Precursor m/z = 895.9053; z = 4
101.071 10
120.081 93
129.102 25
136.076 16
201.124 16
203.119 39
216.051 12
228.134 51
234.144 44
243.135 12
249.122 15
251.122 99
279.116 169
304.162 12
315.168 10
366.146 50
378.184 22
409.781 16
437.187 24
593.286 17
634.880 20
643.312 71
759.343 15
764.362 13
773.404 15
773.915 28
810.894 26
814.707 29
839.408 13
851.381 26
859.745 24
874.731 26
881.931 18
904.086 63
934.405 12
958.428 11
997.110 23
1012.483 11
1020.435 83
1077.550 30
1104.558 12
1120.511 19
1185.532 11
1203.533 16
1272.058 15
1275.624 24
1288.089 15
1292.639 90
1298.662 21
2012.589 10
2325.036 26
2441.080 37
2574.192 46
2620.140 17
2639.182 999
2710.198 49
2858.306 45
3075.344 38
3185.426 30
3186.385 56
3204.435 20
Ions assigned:
- 101.07: Imm-Q
- 120.08: Imm-F
- 129.10: y1-H2O
- 228.13: VQ internal
- 234.14: y2
- 251.12: a2
- 279.12: b2
- 315.17: VQS internal
- 366.15: SMF internal
- 378.18: b3
- 437.19: SMFA internal
- 593.29: b5
- 904.09: y24+++
- 934.41: y8
- 958.43: b25+++
- 2441.08: y21
- 2639.18: y23
- 2710.20: y24
- 3075.34: y27
- 3185.43: y28-H2O
- 3186.39: y28-NH3
Peptide candidates:
  FMVQSMFAPTDTSDM[Oxidation]EAVWKEAKPEDLMDSK - 0.45
  FMVQSM[Oxidation]FAPTDTSDMEAVWKEAKPEDLMDSK - 0.30
  FMVQSMFAPTDTSDMEAVWKEAKPEDLM[Oxidation]DSK - 0.05
Same sequence; the site is what is uncertain.
Protein match: Vesicle-associated membrane protein-associated protein B/C (VAPB, O95292) | Residues: 88-118 | Precursor neutral mass: 3579.592 Da

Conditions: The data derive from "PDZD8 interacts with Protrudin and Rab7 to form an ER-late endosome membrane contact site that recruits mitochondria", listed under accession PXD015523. Source species: Homo sapiens. Recorded for this sample: strain: HCT116; material: cells; treatment: DSP crosslinking; extract: immunoprecipitation, on-bead tryptic digest. Proteins were proteolysed with trypsin. The mass spectrometer used for acquisition was Q Exactive Plus. Fragment m/z values are singly charged equivalents where a charge could be assigned, and as recorded otherwise.